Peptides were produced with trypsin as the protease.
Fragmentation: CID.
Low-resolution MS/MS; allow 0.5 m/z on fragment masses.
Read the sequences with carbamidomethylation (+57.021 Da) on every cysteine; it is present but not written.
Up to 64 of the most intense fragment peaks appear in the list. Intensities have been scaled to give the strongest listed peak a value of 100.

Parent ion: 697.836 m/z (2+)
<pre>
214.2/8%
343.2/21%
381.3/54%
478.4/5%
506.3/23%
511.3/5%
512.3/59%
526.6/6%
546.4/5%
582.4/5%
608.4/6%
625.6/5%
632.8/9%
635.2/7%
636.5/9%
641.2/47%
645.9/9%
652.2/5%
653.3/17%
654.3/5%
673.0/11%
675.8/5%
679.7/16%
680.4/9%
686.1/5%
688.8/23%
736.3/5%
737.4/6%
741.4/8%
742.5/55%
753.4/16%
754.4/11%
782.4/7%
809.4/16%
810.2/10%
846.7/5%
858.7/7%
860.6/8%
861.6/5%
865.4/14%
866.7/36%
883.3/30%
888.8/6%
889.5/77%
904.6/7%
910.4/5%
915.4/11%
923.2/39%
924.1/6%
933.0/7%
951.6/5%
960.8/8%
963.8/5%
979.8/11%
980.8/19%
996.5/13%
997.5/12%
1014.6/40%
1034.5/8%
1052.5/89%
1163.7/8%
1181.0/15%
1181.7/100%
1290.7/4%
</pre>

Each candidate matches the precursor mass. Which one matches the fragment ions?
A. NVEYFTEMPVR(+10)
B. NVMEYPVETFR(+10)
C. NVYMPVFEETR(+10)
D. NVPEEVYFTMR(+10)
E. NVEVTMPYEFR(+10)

Choice A, NVEYFTEMPVR(+10). b and y ions matched in the spectrum: 15 for A, 3 for B, 4 for C, 4 for D and 6 for E.

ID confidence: 99%
Fragment matches:
m/z 214.2: b2
m/z 343.2: b3
m/z 381.3: y3
m/z 478.4: a4
m/z 506.3: b4
m/z 512.3: y4
m/z 582.4: y9-H2O²⁺
m/z 635.2: b5-H2O
m/z 641.2: y5
m/z 653.3: b5
m/z 654.3: b5 13C
m/z 688.8: precursor-H2O²⁺
m/z 736.3: b6-H2O
m/z 737.4: b6-NH3
m/z 742.5: y6
m/z 865.4: b7-H2O
m/z 883.3: b7
m/z 889.5: y7
m/z 996.5: b8-H2O
m/z 1014.6: b8
m/z 1034.5: y8-H2O
m/z 1052.5: y8
m/z 1163.7: y9-H2O
m/z 1181.7: y9